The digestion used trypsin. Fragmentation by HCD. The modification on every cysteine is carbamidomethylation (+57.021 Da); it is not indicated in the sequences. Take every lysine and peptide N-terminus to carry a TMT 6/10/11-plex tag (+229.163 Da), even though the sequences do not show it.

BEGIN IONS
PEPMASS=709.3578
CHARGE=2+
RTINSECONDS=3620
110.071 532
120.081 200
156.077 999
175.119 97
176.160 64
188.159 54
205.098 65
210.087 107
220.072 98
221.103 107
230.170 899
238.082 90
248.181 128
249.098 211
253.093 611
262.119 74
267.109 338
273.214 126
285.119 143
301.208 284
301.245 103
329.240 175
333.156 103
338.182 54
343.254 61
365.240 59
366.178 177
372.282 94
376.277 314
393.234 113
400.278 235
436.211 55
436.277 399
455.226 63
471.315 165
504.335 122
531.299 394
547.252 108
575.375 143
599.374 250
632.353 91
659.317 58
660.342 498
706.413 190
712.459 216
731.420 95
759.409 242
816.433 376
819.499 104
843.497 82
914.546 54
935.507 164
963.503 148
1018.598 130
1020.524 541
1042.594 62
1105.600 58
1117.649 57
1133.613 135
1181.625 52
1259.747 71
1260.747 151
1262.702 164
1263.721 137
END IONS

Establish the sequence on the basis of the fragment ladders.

Since the precursor at m/z 709.3578 has charge 2+, its neutral mass is 1416.701 Da.

y ions: C-terminus first, starting mass water plus a proton (19.018):
y1 156.077: +137.059 = H
y2 285.119: +129.042 = E
y4 455.226: +170.107 = a gap, perhaps A + V, or G + L/I
y6 659.317: +204.091 = a gap, perhaps F + G
Mass difference, last y ion to MH+: 758.39 = a gap, left open

b ions, from the N-terminus, starting at a proton (1.007):
b1 329.240: +328.233 = V with the terminal +229.16
b3 531.299: +202.059 = a gap, perhaps A + M, or D + S
b4 660.342: +129.043 = E
b5 759.409: +99.067 = V
b6 816.433: +57.024 = G
b7 963.503: +147.070 = F
b8 1020.524: +57.021 = G
b9 1133.613: +113.089 = L/I
Last b ion to whole peptide (MH+, less water): 266.08 = a gap, perhaps E + H

Together the steps give V(202.059 Da)EVGFGLEH, with each open stretch written as its mass. L = Leu or Ile.

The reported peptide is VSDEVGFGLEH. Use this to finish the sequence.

202.059: SD, 202.059 by calculation
The peptide's calculated mass is 1416.709 Da.

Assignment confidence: 0.99
Ion assignments: 110.071 = immonium H | 120.081 = immonium F | 156.077 = y1 | 205.098 = int(GF) | 230.170 = whole tag | 262.119 = int(GFG) | 267.109 = y2-H2O | 285.119 = y2 | 301.245 = a1 | 329.240 = b1 | 455.226 = y4 | 531.299 = b3 | 659.317 = y6 | 660.342 = b4 | 731.420 = a5 | 759.409 = b5 | 816.433 = b6 | 935.507 = a7 | 963.503 = b7 | 1020.524 = b8 | 1133.613 = b9